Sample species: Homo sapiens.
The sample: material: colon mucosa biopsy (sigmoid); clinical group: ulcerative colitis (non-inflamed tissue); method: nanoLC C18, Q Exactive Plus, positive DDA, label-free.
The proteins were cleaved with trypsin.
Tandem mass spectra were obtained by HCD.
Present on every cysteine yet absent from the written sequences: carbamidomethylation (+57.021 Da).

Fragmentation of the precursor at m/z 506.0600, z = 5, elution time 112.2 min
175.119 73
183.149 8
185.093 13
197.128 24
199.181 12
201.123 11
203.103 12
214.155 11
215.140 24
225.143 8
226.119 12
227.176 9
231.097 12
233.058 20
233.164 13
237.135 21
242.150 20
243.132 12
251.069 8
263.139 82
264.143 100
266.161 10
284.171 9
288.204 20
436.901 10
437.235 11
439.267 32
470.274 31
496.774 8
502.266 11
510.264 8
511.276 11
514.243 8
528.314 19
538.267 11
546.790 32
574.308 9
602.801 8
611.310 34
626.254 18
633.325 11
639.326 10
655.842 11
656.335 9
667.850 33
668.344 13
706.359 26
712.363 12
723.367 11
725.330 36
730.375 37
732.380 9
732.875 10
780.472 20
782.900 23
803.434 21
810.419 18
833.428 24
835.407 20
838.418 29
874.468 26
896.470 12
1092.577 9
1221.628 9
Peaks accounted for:
| m/z | ion |
|---|---|
| 284.171 | y2 |
| 510.264 | y4 |
| 803.434 | y6 |
| 874.468 | y7 |
| 511.276 | y8 2+ |
| 1092.577 | y9 |
| 546.790 | y9 2+ |
| 1221.628 | y10 |
| 611.310 | y10 2+ |
| 667.850 | y11 2+ |
| 732.380 | y12 2+ |
| 782.900 | y13 2+ |
| 833.428 | y14 2+ |
| 528.314 | b5 |
| 730.375 | b7 |
| 266.161 | y2-H2O |
| 502.266 | y8-H2O 2+ |
| 538.267 | y9-NH3 2+ |
| 602.801 | y10-NH3 2+ |
| 723.367 | y12-H2O 2+ |
| 226.119 | b2-NH3 |
| 439.267 | b4-H2O |
| 712.363 | b7-H2O |
| 732.875 | y12 2+ isotope |
Candidate sequences:
1. KNLTASDMTTELEAFAHRPEHK, 90%
Modified residues: none
Molecular formula: C108H172N32O36S
Calculated mass: 2525.2333 Da
Intensity explained: 34%
Protein: Caspase-1 (CASP1, P29466)
Position in protein: 204-225
Residues the ladder does not order: K1-A5, S6-D7, H17-R18, P19-E20, H21-K22